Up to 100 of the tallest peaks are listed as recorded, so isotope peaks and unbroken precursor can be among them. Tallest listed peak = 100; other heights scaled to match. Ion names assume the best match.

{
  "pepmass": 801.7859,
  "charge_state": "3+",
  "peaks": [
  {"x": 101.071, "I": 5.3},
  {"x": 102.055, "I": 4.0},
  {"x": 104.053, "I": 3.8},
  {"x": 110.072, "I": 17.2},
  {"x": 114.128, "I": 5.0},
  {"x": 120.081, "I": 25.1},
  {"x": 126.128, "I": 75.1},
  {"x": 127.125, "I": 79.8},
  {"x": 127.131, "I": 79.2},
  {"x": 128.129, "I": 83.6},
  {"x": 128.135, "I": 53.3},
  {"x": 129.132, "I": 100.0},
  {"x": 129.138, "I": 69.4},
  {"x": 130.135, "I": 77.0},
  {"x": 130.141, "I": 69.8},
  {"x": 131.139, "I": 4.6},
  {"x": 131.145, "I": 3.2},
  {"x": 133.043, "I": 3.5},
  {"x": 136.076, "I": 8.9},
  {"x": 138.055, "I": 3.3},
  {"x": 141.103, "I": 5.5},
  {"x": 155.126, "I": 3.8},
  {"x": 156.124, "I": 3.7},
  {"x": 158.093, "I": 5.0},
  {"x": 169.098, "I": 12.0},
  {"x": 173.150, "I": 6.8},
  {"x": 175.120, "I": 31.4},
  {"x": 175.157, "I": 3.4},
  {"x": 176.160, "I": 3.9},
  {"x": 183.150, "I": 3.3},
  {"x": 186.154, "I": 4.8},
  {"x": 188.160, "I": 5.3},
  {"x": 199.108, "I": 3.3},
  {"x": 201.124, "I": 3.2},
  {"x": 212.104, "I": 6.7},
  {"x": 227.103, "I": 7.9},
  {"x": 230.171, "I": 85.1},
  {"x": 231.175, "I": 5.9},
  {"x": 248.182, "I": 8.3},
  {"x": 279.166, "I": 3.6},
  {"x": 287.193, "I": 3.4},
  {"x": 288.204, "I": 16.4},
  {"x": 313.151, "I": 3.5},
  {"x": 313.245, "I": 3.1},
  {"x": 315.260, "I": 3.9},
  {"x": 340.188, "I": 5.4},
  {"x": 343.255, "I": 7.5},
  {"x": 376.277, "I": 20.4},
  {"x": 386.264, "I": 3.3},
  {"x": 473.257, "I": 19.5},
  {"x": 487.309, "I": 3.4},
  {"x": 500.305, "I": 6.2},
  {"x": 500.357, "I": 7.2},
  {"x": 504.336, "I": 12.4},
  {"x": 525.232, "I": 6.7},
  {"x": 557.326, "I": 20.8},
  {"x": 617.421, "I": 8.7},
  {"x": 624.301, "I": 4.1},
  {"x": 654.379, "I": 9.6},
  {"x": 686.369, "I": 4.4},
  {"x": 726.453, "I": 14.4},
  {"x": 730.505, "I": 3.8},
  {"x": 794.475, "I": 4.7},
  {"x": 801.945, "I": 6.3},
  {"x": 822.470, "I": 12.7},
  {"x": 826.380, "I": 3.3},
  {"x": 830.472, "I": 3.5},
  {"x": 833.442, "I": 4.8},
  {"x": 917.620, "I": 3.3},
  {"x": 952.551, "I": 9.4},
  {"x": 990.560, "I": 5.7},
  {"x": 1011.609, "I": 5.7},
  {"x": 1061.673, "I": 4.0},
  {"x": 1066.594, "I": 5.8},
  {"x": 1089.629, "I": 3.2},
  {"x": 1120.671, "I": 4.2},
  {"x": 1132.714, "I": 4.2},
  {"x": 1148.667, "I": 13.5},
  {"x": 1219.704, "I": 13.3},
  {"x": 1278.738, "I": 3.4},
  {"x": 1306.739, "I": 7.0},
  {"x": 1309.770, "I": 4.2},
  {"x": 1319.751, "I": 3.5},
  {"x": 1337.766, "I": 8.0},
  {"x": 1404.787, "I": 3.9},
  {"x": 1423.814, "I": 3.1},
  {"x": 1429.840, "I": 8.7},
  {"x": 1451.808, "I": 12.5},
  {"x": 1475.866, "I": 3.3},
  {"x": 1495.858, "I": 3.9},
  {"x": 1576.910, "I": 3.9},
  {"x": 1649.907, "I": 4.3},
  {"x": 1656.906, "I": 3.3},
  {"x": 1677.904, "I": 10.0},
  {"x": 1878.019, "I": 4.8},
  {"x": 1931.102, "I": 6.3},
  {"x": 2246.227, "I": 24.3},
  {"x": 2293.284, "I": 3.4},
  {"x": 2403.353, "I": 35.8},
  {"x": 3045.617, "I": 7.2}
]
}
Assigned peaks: 175.120 y1 +R, 500.357 y4 +LLV, 726.453 y6 +PE, 952.551 y8 +PE, 1066.594 y9 +N, 1931.102 y15, 287.193 b1 +[TMT6plex]-G, 473.257 b3 +AD, 686.369 b6 +VGG, 833.442 b7 +F, 1337.766 b9 +FK[TMT6plex], 1451.808 b10 +N, 1677.904 b12 +PE, 158.093 y1-NH3, 1319.751 b9-H2O, 1309.770 a9, 1423.814 a10, 1649.907 a12, 2403.353 parent, 340.188 internal PEL, 102.055 Imm-E, 120.081 Imm-F, 230.171 cleaved tag, 126.128 reporter, 127.125 reporter, 127.131 reporter, 128.129 reporter, 128.135 reporter, 129.132 reporter, 129.138 reporter, 130.135 reporter, 130.141 reporter, 131.139 reporter, 131.145 reporter, 231.175 cleaved tag M+1
Peptide matches:
  [TMT6plex]-GADVGGFFK[TMT6plex]NPEPELLVR [0.98]
Modified residues: a TMT 6/10/11-plex tag on the N-terminus and a TMT 6/10/11-plex tag on K9
Chemical formula: C105[13C]8H177N25[15N]2O30
Monoisotopic mass: 2402.3364 Da
Precursor error: -0.2 ppm
Matched intensity: 70%
Backbone bonds with an ion: 9 of 17
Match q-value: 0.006
Protein match: Neutral alpha-glucosidase AB (GANAB, Q14697)
Protein positions: 645-662
Taxon: Homo sapiens
Precursor neutral mass: 2402.336 Da
Specificity: one end was not made by the enzyme

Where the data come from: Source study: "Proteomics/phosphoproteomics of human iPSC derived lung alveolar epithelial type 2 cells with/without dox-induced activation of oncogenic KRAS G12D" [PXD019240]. Material from Homo sapiens was analysed. Sample details: strain: iPSC line with NKX2-1 GFP and SFTPC tdTomato reporters; material: iPSC-derived alveolar epithelial type 2 cells; genotype: doxycycline-inducible KRAS G12D in AAVS1; extract: whole proteome; tmt mix: doxycycline vs vehicle. Protein digestion was performed with trypsin. The instrument used was Q Exactive HF-X. These are deconvoluted peaks, so an ion of higher charge, the precursor included, can appear at its 1+ m/z.